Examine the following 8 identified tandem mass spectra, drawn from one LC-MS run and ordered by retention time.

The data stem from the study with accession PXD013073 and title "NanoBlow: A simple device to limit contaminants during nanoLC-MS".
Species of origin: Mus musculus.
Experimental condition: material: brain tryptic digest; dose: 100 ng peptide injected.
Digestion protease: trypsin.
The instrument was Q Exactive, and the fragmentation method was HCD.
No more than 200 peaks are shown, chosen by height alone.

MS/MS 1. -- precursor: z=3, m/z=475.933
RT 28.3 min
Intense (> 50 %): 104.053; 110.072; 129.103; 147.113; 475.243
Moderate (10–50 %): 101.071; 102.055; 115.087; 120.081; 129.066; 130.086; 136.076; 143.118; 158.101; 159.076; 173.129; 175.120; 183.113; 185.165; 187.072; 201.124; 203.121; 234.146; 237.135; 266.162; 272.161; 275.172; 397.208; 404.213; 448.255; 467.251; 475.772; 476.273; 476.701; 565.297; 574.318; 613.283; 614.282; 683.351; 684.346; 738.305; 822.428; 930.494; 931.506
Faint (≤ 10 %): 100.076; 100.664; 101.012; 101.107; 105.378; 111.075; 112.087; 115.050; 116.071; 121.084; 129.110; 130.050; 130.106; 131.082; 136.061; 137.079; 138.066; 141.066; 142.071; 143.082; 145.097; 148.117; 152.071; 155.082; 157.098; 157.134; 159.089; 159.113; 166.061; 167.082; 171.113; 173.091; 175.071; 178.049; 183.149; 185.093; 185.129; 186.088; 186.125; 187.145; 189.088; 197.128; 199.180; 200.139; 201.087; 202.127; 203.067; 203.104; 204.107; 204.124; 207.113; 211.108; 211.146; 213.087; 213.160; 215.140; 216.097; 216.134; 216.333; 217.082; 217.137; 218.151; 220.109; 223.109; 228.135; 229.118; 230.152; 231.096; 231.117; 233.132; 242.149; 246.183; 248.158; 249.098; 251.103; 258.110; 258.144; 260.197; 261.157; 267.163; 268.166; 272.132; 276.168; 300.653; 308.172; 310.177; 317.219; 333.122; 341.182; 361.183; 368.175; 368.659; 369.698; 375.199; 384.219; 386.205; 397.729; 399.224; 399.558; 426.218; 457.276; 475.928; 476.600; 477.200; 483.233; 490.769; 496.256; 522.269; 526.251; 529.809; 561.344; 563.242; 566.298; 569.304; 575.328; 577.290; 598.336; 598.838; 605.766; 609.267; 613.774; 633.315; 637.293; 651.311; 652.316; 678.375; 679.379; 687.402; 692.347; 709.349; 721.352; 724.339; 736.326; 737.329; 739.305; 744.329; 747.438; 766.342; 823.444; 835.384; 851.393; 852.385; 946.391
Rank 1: MVHKPSGQIMAVK
Match probability: 0.99
Assigned peaks:
101.071  Q immonium
101.107  K immonium
104.053  M immonium
110.072  H immonium
111.075  H immonium isotope
129.103  y1-H2O
130.086  y1-NH3
147.113  y1
148.117  y1 isotope
159.113  y3^2+
203.121  a2
204.124  a2 isotope
231.117  b2
246.183  y2
317.219  y3
368.175  b3
386.205  int(SGQI)
399.224  y11^3+
399.558  y11^3+ isotope
448.255  y4
475.928  precursor^3+
529.809  y10^2+
561.344  y5
598.336  y11^2+
598.838  y11^2+ isotope

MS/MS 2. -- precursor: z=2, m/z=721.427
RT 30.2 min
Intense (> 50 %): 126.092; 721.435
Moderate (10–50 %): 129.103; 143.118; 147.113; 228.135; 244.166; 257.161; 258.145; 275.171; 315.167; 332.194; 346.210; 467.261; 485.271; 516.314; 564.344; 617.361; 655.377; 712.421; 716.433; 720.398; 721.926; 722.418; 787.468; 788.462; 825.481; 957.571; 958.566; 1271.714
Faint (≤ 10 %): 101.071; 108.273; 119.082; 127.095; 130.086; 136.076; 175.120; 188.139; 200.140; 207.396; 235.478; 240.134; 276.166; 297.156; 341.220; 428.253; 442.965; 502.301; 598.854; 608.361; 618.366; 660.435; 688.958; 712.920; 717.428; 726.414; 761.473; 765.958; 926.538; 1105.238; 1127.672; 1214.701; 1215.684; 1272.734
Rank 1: AKDIINAARASLAK
Match probability: 0.90
Assigned peaks:
129.103  y1-H2O
130.086  y1-NH3
147.113  y1
200.140  b2
297.156  b3-H2O
315.167  b3
341.220  int(IIN)
428.253  b4
564.344  y11^2+
655.377  b6
712.421  precursor-H2O^2+
712.920  precursor-H2O^2+ isotope
716.433  y7
726.414  b7
787.468  y8
1127.672  y11

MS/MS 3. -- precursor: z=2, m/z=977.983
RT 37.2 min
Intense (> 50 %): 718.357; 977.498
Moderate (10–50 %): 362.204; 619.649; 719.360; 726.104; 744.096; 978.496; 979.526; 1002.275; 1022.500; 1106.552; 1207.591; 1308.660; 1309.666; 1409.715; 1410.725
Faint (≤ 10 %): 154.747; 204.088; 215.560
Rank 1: GTGASATTTTTSTVPC[Carbamidomethyl]VTNK
Match probability: 0.90
Assigned peaks:
362.204  y3
718.357  y6
719.360  y6 isotope
1106.552  y10
1207.591  y11
1308.660  y12
1309.666  y12 isotope
1409.715  y13
1410.725  y13 isotope

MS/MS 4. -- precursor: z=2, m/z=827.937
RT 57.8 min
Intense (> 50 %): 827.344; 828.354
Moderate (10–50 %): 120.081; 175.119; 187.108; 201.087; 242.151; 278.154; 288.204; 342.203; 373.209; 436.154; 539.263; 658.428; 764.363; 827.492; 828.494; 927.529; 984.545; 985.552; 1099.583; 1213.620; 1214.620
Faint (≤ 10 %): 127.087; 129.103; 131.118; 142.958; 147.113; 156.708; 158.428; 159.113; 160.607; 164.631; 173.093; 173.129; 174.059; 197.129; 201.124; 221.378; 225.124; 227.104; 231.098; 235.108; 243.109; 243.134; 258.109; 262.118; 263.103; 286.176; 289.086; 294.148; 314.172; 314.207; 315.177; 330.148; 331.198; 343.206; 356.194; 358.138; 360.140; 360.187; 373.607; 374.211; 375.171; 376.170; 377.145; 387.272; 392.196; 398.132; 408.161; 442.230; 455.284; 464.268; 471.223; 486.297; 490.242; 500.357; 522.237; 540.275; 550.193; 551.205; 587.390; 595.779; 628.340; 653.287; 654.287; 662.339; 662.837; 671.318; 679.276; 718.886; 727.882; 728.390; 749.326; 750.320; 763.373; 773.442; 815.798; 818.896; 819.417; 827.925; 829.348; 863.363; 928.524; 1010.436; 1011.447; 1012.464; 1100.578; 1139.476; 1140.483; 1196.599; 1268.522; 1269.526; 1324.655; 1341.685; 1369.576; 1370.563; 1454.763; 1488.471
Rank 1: AELQNDGPGDASLVLR
Match probability: 0.90
Assigned peaks:
173.093  a2
175.119  y1
201.087  b2
286.176  a3
288.204  y2
314.172  b3
315.177  b3 isotope
356.194  int(LQN)
358.138  int(QND)
387.272  y3
442.230  b4
464.268  y9^2+
471.223  int(LQND)
500.357  y4
587.390  y5
653.287  b6-H2O
658.428  y6
662.339  y13-H2O^2+
662.837  y13-H2O^2+ isotope
718.886  y14-H2O^2+
727.882  y14^2+
728.390  y14^2+ isotope
819.417  precursor-NH3^2+
827.925  precursor^2+
927.529  y9
928.524  y9 isotope
984.545  y10
985.552  y10 isotope
1099.583  y11
1100.578  y11 isotope
1196.599  y12-NH3
1213.620  y12
1214.620  y12 isotope
1324.655  y13-NH3
1341.685  y13
1454.763  y14

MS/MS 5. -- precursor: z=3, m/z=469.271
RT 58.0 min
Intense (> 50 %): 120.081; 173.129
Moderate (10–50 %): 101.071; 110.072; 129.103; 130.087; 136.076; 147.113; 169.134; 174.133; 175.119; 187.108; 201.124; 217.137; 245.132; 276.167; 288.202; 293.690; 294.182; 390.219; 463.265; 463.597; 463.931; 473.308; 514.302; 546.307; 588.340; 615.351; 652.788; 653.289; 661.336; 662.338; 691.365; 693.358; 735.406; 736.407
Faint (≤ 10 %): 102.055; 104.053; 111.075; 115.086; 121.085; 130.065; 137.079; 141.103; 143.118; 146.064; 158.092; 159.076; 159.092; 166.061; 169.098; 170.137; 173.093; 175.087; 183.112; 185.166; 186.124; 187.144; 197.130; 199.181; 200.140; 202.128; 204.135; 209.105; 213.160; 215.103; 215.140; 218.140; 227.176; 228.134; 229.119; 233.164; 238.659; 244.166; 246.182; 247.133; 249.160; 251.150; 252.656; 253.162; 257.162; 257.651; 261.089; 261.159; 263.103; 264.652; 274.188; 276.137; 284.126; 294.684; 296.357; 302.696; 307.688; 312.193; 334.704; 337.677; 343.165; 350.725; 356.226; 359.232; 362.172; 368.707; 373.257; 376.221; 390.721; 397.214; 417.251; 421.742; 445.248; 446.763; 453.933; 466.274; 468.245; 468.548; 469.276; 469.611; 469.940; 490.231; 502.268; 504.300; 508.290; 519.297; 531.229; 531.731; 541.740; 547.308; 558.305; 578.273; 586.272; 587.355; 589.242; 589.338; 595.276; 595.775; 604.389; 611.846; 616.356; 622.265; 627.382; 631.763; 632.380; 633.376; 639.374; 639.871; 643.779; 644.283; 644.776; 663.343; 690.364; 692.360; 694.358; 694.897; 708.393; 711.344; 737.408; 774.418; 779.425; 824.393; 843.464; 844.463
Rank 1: LRPHFQLPELR
Match probability: 0.90
Assigned peaks:
101.071  Q immonium
102.055  E immonium
110.072  H immonium
111.075  H immonium isotope
120.081  F immonium
121.085  F immonium isotope
158.092  y1-NH3
175.119  y1
252.656  b4^2+
253.162  b2-NH3
257.651  y4^2+
288.202  y2
390.219  b6^2+
390.721  b6^2+ isotope
417.251  y3
446.763  b7^2+
463.265  precursor-H2O^3+
463.597  precursor-H2O^3+ isotope
463.931  precursor-H2O^3+ 2nd isotope
469.276  precursor^3+
469.611  precursor^3+ isotope
504.300  b4
514.302  y4
627.382  y5
779.425  b6

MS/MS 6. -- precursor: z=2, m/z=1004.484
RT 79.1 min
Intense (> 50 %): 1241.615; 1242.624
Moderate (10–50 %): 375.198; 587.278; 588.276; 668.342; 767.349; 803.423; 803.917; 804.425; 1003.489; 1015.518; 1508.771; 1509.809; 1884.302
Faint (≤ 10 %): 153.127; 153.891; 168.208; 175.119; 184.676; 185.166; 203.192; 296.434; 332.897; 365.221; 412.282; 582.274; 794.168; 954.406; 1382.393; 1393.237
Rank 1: ANC[Carbamidomethyl]GPPGLPEPAFLPDAER
Match probability: 0.90
Assigned peaks:
175.119  y1
375.198  y3
587.278  y5
588.276  y5 isotope
767.349  b8
803.423  y15^2+
803.917  y15^2+ isotope
804.425  y15^2+ 2nd isotope
1015.518  y9
1241.615  y11
1242.624  y11 isotope
1508.771  y14

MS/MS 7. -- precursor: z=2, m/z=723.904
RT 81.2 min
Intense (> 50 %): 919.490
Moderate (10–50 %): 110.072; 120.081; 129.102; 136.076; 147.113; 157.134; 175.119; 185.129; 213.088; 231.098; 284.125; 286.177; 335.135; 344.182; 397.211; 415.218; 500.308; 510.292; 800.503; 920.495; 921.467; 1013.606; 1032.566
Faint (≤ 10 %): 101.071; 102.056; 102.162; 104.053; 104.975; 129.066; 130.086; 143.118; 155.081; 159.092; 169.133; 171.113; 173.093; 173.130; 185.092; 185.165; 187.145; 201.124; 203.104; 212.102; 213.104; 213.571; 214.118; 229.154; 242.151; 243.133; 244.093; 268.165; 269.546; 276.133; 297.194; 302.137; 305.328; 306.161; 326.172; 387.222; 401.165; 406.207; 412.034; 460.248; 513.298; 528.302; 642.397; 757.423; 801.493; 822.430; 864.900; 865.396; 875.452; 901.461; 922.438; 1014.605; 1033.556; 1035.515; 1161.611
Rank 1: LATELPDLFQTAK
Match probability: 0.99
Assigned peaks:
101.071  Q immonium
102.056  E immonium
120.081  F immonium
129.102  y1-H2O
130.086  y1-NH3
147.113  y1
155.081  int(AT-H2O)
157.134  a2
173.093  int(AT)
185.092  int(PD-CO)
185.129  b2
201.124  y2-NH3
203.104  int(TE-CO)
213.088  int(PD)
231.098  int(TE)
243.133  int(EL)
268.165  b3-H2O
276.133  int(FQ)
284.125  int(ATE-H2O)
286.177  b3
302.137  int(ATE)
326.172  int(LPD)
344.182  int(TEL)
387.222  a4
397.211  b4-H2O
415.218  b4
460.248  y8^2+
500.308  a5
510.292  b5-H2O
528.302  b5
822.430  y7
919.490  y8
920.495  y8 isotope
1032.566  y9
1161.611  y10

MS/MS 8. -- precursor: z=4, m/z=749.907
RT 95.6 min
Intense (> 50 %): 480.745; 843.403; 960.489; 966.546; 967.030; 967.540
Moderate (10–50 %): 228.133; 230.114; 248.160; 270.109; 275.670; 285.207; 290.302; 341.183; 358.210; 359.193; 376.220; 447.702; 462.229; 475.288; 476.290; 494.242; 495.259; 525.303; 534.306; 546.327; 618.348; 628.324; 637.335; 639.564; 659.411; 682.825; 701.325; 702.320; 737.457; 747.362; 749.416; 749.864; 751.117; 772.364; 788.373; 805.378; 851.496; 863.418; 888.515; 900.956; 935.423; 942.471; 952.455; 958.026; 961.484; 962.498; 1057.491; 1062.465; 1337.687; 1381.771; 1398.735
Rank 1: TSVQFQNFLPTVVHPGDLQTQLAVQTK
Match probability: 0.90
Assigned peaks:
248.160  y2
270.109  int(PGD)
358.210  y3-H2O
359.193  y3-NH3
376.220  y3
475.288  y4
534.306  int(PTVVH)
546.327  y5
659.411  y6
805.378  b7
888.515  y8
935.423  b8-NH3
952.455  b8
958.026  y18-NH3^2+
966.546  y18^2+